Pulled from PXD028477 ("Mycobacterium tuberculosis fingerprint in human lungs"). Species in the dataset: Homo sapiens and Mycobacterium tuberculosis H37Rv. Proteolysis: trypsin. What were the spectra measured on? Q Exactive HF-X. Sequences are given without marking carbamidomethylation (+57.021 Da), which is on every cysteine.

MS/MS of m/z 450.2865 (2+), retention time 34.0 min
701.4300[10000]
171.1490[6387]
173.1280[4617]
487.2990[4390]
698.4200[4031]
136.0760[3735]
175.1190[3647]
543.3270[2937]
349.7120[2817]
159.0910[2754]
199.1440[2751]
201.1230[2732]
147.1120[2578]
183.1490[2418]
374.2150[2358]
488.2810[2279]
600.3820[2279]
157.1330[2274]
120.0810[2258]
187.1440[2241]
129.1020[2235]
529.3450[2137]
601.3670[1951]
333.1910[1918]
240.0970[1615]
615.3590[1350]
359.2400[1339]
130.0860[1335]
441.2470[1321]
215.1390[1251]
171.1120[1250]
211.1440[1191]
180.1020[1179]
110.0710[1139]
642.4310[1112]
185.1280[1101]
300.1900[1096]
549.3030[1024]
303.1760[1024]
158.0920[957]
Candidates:
  VVTLLAAGR, near certain, 99%
Calculated monoisotopic mass: 898.5600 Da | Bond coverage: 6 of 8 | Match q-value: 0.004 | Taxon: Mycobacterium tuberculosis | Precursor neutral mass: 898.558 Da
Peak identities: y1 = 175.1190; y3 = 303.1760; y4 = 374.2150; y5 = 487.2990; y6 = 600.3820; y7 = 701.4300; b2 = 199.1440; b3 = 300.1900; y1-NH3 = 158.0920; a2 = 171.1490